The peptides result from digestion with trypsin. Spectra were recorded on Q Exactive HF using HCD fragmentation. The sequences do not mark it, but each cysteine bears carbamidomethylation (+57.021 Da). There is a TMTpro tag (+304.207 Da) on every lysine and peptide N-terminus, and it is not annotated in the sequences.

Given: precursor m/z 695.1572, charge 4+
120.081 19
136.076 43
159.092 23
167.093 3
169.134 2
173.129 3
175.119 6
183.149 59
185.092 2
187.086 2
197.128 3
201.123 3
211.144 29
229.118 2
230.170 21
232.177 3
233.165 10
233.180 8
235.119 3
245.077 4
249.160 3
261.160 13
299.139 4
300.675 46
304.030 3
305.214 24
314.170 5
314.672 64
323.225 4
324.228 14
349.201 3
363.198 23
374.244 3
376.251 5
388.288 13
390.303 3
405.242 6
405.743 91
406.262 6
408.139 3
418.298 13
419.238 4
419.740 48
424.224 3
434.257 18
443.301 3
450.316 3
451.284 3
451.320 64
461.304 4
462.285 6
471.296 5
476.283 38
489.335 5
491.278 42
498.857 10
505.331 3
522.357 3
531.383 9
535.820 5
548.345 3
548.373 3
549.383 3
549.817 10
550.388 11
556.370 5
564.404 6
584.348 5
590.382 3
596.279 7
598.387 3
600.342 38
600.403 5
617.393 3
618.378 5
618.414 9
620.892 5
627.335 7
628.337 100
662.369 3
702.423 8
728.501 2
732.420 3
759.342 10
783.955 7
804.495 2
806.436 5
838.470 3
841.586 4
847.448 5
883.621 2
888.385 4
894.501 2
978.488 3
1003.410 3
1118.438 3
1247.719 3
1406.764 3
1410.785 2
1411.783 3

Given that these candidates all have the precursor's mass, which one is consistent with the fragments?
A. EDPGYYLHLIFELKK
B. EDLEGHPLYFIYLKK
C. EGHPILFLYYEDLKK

Option C, EGHPILFLYYEDLKK. The matched b and y ions number 4 for A, 6 for B and 16 for C.

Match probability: 99%
Explained peaks: 120.08 (immonium F) | 136.08 (immonium Y) | 183.15 (internal-PI-CO) | 201.12 (internal-DL-CO) | 211.14 (internal-PI) | 229.12 (internal-DL) | 233.17 (internal-LF-CO) | 235.12 (internal-HP) | 245.08 (internal-ED) | 261.16 (internal-LF) | 305.21 (cleaved tag) | 314.67 (b(3)^2) | 324.23 (internal-PIL) | 363.20 (b(4)^2) | 374.24 (internal-ILF) | 406.26 (a(1)) | 408.14 (internal-YED) | 419.74 (b(5)^2) | 424.22 (internal-FLY) | 434.26 (b(1)) | 451.32 (y(1)) | 471.30 (internal-PILF) | 476.28 (b(6)^2) | 491.28 (b(2)) | 498.86 (y(3)^2) | 549.82 (b(7)^2) | 556.37 (y(4)^2) | 600.34 (a(3)) | 620.89 (y(5)^2) | 628.34 (b(3)) | 702.42 (y(6)^2) | 783.96 (y(7)^2) | 838.47 (b(5)) | 883.62 (y(2))